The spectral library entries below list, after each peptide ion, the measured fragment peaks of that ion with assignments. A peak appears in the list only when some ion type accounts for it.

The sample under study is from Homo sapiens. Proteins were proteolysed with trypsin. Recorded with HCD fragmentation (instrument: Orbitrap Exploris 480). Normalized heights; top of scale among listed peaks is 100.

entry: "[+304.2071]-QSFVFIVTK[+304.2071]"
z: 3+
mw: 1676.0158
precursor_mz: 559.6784
peakList:
  120.081: 100  # imm(F)
  201.123: 3  # internal VT
  233.165: 8  # internal FI-CO
  261.160: 4  # internal FI
  305.214: 7  # intact tag
  433.273: 12  # b1+
  451.319: 29  # y1+
  502.294: 8  # b2-H2O+
  520.305: 24  # b2+
  552.367: 44  # y2+
  633.425: 2  # y3-H2O+
  639.378: 11  # a3+
  649.362: 6  # b3-H2O+
  651.435: 22  # y3+
  667.373: 48  # b3+
  738.446: 8  # a4+
  764.520: 4  # y4+
  766.441: 56  # b4+
  885.515: 5  # a5+
  913.509: 25  # b5+
  1026.592: 2  # b6+
Est. probability: 0.99

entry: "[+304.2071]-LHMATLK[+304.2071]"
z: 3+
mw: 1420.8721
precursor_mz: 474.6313
peakList:
  110.071: 100  # imm(H)
  175.090: 4  # internal MA-CO
  203.085: 3  # internal MA
  269.106: 3  # internal HM
  278.182: 59  # b2++
  286.122: 2  # internal MAT-H2O
  304.132: 2  # internal MAT
  305.214: 16  # intact tag
  343.702: 10  # b3++
  379.221: 5  # b4++
  390.303: 19  # a1+
  418.298: 91  # b1+
  420.740: 7  # b5-H2O++
  451.320: 35  # y1+
  527.363: 11  # a2+
  555.357: 42  # b2+
  564.404: 14  # y2+
  665.452: 11  # y3+
  686.398: 2  # b3+
  736.489: 8  # y4+
  757.435: 2  # b4+
  867.529: 2  # y5+
Est. probability: 0.99